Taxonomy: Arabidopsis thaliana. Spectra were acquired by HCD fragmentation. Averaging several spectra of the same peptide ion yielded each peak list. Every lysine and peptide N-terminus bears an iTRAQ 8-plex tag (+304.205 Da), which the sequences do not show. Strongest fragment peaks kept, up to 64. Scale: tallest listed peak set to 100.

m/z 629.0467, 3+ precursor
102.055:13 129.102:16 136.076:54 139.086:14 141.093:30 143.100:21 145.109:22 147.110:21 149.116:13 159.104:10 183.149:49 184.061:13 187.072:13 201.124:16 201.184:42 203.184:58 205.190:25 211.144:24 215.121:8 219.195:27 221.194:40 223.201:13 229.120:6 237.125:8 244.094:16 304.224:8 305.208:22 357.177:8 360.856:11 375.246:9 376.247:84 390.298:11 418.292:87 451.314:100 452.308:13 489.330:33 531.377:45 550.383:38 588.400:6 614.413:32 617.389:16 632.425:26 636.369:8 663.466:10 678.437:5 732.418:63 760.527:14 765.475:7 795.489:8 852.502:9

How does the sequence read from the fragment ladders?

With a charge of 3+, the precursor at m/z 629.0467 amounts to 1884.118 Da as a neutral molecule.

Here is the y series, read from the C-terminus and starting from water plus a proton (19.018):
y1 451.314: +432.296 = K(+304.21)
y2 550.383: +99.069 = V
y3 663.466: +113.083 = L/I
y4 760.527: +97.061 = P
Interval from the last y ion to the full peptide (MH+): 1124.60 = an unassigned stretch

Stepping through the b ions from the N-terminus, beginning from a proton (1.007):
b1 418.292: +417.285 = L/I with the terminal +304.21
b2 531.377: +113.085 = L/I
b3 632.425: +101.048 = T
b4 795.489: +163.064 = Y
b5 852.502: +57.013 = G

b 852.502 plus y 760.527 differs from the neutral mass plus two protons by 273.10 = possibly S + W

Reading, N- to C-terminus: LLTYG(273.10 Da)PLVK (unresolved stretches are given as masses). L stands for leucine or isoleucine, which have the same mass.

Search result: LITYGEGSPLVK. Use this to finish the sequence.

EGS accounts for the 273.10 gap (calc. 273.096).
Its calculated mass is 1884.118 Da, and the precursor gives 1884.118.

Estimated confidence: firm
Peaks accounted for: 102.055 is E immonium | 136.076 is Y immonium | 244.094 is int(GEG) | 305.208 is whole tag | 390.298 is a1+ | 418.292 is b1+ | 451.314 is y1+ | 531.377 is b2+ | 550.383 is y2+ | 614.413 is b3-H2O+ | 632.425 is b3+ | 663.466 is y3+ | 760.527 is y4+ | 795.489 is b4+ | 852.502 is b5+